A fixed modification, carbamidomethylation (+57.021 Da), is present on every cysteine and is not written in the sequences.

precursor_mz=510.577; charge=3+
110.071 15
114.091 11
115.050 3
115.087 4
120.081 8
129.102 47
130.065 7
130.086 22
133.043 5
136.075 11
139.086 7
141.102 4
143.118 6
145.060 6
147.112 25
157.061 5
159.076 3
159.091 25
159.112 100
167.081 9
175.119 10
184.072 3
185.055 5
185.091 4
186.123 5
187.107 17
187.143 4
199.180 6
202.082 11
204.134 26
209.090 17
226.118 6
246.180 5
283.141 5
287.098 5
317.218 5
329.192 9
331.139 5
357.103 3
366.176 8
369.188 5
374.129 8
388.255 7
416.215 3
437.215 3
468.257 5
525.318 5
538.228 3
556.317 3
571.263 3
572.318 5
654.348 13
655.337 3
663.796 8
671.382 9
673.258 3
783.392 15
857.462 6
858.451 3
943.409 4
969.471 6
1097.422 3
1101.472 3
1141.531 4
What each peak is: 129.10 [y1-H2O]; 130.09 [y1-NH3]; 133.04 [Imm-C(cam)]; 147.11 [y1]; 159.09 [Imm-W]; 186.12 [y2-H2O]; 187.11 [y2-NH3]; 204.13 [y2]; 209.09 [b2-NH3]; 226.12 [b2]; 283.14 [b3]; 366.18 [b4-H2O]; 369.19 [internal-RPD]; 416.22 [y4]; 468.26 [internal-VRPD]; 572.32 [y5]; 663.80 [b11++]; 671.38 [y6]; 673.26 [b6]; 857.46 [y7]; 969.47 [y8-NH3]
Sequences that fit:
1. KN[Ammonia-loss]GTCEWVRPDGK (confidence 75%)
Measured neutral mass: 1528.709 Da

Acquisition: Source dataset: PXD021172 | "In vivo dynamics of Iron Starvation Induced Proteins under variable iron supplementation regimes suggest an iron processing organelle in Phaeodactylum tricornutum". The sample originates from Phaeodactylum tricornutum. Experimental condition: material: cells. Digestion: trypsin. The mass spectrometer used for acquisition was Q Exactive Plus.